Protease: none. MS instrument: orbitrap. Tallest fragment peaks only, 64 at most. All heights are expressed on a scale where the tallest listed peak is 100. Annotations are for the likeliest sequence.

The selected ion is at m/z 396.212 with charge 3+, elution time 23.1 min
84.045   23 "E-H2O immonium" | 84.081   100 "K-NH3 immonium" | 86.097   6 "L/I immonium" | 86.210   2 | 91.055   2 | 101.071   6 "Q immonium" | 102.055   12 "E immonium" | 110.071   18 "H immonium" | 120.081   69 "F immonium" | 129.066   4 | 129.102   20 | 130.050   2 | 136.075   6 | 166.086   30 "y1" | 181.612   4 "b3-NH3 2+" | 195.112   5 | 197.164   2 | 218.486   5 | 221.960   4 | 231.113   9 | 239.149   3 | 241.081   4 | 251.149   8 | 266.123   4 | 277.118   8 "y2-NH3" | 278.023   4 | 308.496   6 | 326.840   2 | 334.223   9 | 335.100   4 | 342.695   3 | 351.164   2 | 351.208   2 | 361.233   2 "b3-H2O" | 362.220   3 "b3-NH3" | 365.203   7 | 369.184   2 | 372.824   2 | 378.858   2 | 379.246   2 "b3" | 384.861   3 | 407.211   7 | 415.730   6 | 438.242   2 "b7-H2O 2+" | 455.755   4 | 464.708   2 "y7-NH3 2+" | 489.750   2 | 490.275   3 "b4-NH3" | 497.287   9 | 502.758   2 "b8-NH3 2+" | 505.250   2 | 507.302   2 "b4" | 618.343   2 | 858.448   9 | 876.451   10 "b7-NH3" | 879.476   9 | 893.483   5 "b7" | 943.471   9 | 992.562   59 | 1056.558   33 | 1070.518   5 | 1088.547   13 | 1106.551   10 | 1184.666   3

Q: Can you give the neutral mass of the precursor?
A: Applying (m/z − 1.00728) × 3 yields 1185.614 Da.

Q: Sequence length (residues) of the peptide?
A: Its length is 9 residues.

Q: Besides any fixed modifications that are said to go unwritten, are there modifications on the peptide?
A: No, there is none to report.

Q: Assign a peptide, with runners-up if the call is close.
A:
1) KLHQKEEQF, 99%

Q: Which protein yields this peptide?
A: CAP-Gly domain-containing linker protein 1 (CLIP1, P30622), residues 880 to 888.

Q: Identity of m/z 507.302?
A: The peak at m/z 507.302 is assigned to b4, which represents the first 4 residues (KLHQ), charge 1+.

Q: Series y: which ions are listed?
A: y1.